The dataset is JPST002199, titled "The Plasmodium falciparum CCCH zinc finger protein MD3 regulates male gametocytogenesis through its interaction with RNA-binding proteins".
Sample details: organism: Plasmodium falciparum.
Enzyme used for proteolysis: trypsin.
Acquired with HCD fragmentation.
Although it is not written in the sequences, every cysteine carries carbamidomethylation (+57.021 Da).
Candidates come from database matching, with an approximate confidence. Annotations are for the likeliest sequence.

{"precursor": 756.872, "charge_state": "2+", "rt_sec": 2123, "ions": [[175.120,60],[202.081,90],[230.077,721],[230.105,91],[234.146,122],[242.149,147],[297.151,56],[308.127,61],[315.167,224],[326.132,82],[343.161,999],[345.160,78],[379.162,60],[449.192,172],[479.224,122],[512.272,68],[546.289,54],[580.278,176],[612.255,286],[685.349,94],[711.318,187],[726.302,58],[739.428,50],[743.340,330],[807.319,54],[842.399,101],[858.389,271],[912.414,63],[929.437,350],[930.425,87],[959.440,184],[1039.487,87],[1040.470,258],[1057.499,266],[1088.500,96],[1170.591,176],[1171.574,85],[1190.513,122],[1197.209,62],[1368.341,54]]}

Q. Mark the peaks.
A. 202.08 -> a2; 230.08 -> b2; 234.15 -> y2; 242.15 -> int IQ; 315.17 -> a3; 326.13 -> b3-17; 343.16 -> b3; 379.16 -> int YTN; 479.22 -> y4; 580.28 -> y5; 726.30 -> y6-17; 743.34 -> y6; 842.40 -> y7; 912.41 -> y8-17; 929.44 -> y8; 1039.49 -> y9-18; 1040.47 -> y9-17; 1057.50 -> y9; 1170.59 -> y10

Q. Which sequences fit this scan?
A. {"NDLIQSVYTNMSK": "99%"}

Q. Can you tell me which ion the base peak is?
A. That's b3 at m/z 343.161, in other words the first 3 residues (NDL), charge 1+.